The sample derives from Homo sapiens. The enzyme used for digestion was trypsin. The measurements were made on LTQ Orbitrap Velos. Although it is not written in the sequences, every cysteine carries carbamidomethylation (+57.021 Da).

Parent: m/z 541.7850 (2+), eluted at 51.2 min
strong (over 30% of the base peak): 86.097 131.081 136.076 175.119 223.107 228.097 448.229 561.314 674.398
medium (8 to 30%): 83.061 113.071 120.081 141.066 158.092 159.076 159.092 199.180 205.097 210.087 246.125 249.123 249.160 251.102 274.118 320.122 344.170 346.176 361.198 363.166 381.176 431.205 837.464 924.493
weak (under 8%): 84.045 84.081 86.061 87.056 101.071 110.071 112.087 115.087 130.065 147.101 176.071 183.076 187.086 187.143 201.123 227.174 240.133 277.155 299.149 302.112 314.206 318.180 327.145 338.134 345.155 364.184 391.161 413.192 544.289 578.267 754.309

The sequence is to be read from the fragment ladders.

Taking the precursor at m/z 541.7850 with its charge of 2+, we get a neutral mass of 1081.555 Da.

y series, reading in from the C-terminus, initial value water plus a proton (19.018):
y1 175.119: +156.101 = R
y2 361.198: +186.079 = W
y3 448.229: +87.031 = S
y4 561.314: +113.085 = L/I
y5 674.398: +113.084 = L/I
y6 837.464: +163.066 = Y
y7 924.493: +87.029 = S
Whole peptide (MH+) minus the last y ion: 158.07 = a gap that may be A + S, or G + T (this step gives no order)

The steps fix {158.07}SYLLSWR, where a mass stands for residues that they leave open. L stands for leucine or isoleucine, which have the same mass.

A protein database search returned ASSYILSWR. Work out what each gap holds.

The gap of 158.07 is AS, calculated 158.069.
The whole peptide comes to 1081.556 Da, against 1081.555 measured.

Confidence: very high
Annotation: 86.097 [Imm-L/I], 112.087 [Imm-R-17], 131.081 [a2], 136.076 [Imm-Y], 141.066 [b2-18], 158.092 [y1-17], 159.076 [b2], 159.092 [Imm-W], 175.119 [y1], 199.180 [IL-28 internal], 201.123 [LS internal], 223.107 [SY-28 internal], 227.174 [IL internal], 228.097 [b3-18], 246.125 [SW-28 internal], 249.160 [YI-28 internal], 251.102 [SY internal], 274.118 [SW internal], 277.155 [YI internal], 314.206 [ILS internal], 320.122 [SSY-18 internal], 338.134 [SSY internal], 344.170 [y2-17], 346.176 [SYI-18 internal], 361.198 [y2], 364.184 [SYI internal], 391.161 [b4-18], 431.205 [y3-17], 448.229 [y3], 544.289 [y4-17], 561.314 [y4], 674.398 [y5], 837.464 [y6], 924.493 [y7]